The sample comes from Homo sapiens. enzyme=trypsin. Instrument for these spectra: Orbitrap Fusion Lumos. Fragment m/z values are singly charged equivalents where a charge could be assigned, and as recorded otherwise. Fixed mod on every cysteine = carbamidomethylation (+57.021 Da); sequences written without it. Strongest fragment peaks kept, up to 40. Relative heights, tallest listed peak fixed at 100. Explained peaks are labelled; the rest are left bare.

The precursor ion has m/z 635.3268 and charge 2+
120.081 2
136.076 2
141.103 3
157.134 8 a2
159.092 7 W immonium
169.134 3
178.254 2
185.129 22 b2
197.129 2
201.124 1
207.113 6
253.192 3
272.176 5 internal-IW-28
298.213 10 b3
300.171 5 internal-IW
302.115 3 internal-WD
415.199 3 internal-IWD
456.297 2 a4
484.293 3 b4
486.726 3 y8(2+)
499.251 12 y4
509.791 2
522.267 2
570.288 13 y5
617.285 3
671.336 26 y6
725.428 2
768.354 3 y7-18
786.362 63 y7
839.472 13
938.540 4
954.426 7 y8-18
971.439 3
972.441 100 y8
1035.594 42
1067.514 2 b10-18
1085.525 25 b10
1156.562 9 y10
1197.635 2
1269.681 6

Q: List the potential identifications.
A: LAIWDTAGQER[Label:13C(6)15N(4)], 99%

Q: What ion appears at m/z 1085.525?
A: It is b10 at m/z 1085.525: the first 10 residues (LAIWDTAGQE), charge 1+.

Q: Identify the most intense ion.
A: Assignment for m/z 972.441: y8, i.e. the last 8 residues (WDTAGQER), charge 1+.

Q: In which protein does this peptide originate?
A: Ras-related protein Rab-21 (RAB21, Q9UL25), residues 70 to 80; it is shared, with other genes numbering 1.

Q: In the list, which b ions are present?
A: b2, b3, b4 and b10.